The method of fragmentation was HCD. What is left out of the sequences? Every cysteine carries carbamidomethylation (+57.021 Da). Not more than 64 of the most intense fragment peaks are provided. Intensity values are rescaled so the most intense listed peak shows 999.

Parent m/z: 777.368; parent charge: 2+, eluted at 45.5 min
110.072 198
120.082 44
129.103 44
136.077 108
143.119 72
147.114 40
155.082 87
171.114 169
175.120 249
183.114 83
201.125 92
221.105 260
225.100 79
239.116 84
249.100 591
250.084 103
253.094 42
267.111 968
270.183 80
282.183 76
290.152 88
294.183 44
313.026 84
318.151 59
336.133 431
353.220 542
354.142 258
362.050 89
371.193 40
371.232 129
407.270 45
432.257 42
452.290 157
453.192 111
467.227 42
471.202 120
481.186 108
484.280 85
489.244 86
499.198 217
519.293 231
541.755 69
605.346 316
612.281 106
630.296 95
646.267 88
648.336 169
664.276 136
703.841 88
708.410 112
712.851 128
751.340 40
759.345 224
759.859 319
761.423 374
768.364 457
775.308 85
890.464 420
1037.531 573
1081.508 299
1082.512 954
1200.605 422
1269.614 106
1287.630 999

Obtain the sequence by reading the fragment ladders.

Precursor record: m/z 777.368 | charge 2+ | neutral mass 1552.721 Da.

In the y series, reading runs from the C-terminus and begins at water plus a proton (19.018):
y1 175.120: +156.102 = R
y(n) 432.257: +257.137 = perhaps E + K, or R + T (order unknown)
y(n) 519.293: +87.036 = S
y(n) 648.336: +129.043 = E
y(n) 761.423: +113.087 = L/I
y(n) 890.464: +129.041 = E
y(n) 1037.531: +147.067 = F
y(n) 1200.605: +163.074 = Y
y(n) 1287.630: +87.025 = S
From: last y ion; to: whole peptide (MH+); difference: 266.10 = perhaps E + H (order unknown)

The b series is read from the N-terminus and starts from a proton (1.007):
b2 267.111: +266.104 = perhaps E + H (order unknown)
b3 354.142: +87.031 = S
b5 664.276: +310.134 = perhaps F + Y (order unknown)

These steps get as far as [gap 266.104]SYFELES[gap 257.137]R, leaving the gaps open. L is written for L/I.

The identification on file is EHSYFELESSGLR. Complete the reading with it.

Gap 266.104 -> EH (266.102)
Gap 257.137 -> SGL (257.138)
Peptide mass: 1552.716 Da (calculated).

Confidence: 0.99
Fragment assignments: 110.072 immonium H, 120.082 immonium F, 136.077 immonium Y, 143.119 int. GL-CO, 171.114 int. GL, 175.120 y1, 225.100 int. HS, 239.116 a2, 249.100 b2-H2O, 267.111 b2, 336.133 b3-H2O, 354.142 b3, 432.257 y4, 499.198 b4-H2O, 519.293 y5, 646.267 b5-H2O, 648.336 y6, 664.276 b5, 703.841 y12-H2O^2+, 712.851 y12^2+, 761.423 y7, 768.364 precursor-H2O^2+, 775.308 b6-H2O, 890.464 y8, 1037.531 y9, 1200.605 y10, 1269.614 y11-H2O, 1287.630 y11